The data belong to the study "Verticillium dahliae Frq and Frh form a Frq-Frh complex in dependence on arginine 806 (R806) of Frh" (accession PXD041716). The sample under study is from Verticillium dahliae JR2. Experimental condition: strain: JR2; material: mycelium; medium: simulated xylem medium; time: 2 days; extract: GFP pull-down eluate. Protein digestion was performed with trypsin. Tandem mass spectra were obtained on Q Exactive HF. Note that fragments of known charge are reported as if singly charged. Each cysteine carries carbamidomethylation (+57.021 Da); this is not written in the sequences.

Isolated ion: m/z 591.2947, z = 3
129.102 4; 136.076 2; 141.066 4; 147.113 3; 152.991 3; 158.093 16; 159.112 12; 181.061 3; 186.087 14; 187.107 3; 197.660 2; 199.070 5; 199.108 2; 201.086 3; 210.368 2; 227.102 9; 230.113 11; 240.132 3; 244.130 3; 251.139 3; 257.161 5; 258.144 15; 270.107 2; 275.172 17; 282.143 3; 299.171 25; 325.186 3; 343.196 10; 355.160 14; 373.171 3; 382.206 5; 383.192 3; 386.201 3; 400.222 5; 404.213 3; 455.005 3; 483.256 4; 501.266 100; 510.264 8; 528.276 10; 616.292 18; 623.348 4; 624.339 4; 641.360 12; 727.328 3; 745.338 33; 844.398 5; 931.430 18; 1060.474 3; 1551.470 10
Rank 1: NALTQLAESVEDPEQK
Reliability: 99%
Calculated mass: 1770.8636 Da; Precursor error: -0.7 ppm; Explained intensity: 91%; Backbone bonds with an ion: 14 of 15; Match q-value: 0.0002; Order not shown by the fragments: N1-A2
Explained peaks: 129.102 y1-H2O | 147.113 y1 | 158.093 a2 | 159.112 internal SV-CO | 186.087 b2 | 187.107 internal SV | 199.108 internal PE-CO | 201.086 internal AE | 227.102 internal PE | 230.113 internal TQ | 251.139 y4++ | 257.161 y2-H2O | 258.144 y2-NH3 | 275.172 y2 | 282.143 b3-NH3 | 299.171 b3 | 325.186 internal LTQ-H2O | 343.196 internal LTQ | 355.160 internal PEQ | 373.171 y6++ | 382.206 b4-H2O | 383.192 b4-NH3 | 386.201 y3-H2O | 400.222 b4 | 404.213 y3 | 483.256 y4-H2O | 501.266 y4 | 510.264 b5-H2O | 528.276 b5 | 616.292 y5 | 623.348 b6-H2O | 624.339 b6-NH3 | 641.360 b6 | 727.328 y6-H2O | 745.338 y6 | 844.398 y7 | 931.430 y8 | 1060.474 y9